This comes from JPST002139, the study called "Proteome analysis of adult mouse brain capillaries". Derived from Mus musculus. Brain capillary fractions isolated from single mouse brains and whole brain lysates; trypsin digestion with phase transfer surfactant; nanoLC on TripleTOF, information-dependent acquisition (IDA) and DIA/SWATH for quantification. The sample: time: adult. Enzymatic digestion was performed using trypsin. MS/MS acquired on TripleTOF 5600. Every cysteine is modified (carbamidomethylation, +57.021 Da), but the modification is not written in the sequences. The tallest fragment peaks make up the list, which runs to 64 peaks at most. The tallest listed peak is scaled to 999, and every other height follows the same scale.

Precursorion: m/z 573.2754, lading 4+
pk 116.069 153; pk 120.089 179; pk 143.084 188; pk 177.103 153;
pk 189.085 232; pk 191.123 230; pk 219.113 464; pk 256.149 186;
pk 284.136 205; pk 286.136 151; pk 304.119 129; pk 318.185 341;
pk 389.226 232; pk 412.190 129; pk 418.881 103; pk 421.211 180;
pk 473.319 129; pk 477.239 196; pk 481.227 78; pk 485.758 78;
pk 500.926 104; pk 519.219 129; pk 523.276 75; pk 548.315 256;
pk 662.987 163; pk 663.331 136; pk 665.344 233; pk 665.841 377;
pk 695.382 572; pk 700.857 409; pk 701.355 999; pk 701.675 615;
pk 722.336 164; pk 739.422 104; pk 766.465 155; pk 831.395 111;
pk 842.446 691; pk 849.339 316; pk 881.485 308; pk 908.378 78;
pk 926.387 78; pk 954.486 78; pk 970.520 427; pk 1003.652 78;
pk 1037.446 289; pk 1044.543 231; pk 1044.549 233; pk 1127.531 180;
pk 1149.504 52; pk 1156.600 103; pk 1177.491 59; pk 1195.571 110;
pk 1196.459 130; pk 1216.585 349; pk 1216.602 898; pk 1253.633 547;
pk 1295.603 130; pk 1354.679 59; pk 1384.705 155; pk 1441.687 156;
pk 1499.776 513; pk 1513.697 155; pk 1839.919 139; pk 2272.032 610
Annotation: 548.315: y(5) | 695.382: y(6) +F | 842.446: y(7) +F | 970.520: y(8) +Q | 485.758: y(8)^2 | 1156.600: y(9) +W | 1253.633: y(10) +P | 1839.919: y(15) | 662.987: y(16)^3 +F | 189.085: b(2) +ST | 304.119: b(3) +D | 1037.446: b(9) | 519.219: b(9)^2 | 477.239: y(8)-NH3^2
Top hit: STDFGHTYQPWQFFASSKR
Assignment confidence: very strong, 99%
Could also be: none
Calculated monoisotopic mass: 2289.0603 Da | Precursor mass error: +5.3 ppm | Matched intensity: 26% | Backbone bonds with an ion: 9 of 18 | Protein match: Laminin subunit alpha-5 (Lama5, Q61001) | Order not fixed by the main ion series: S1-T2, G5-Q9, A15-R19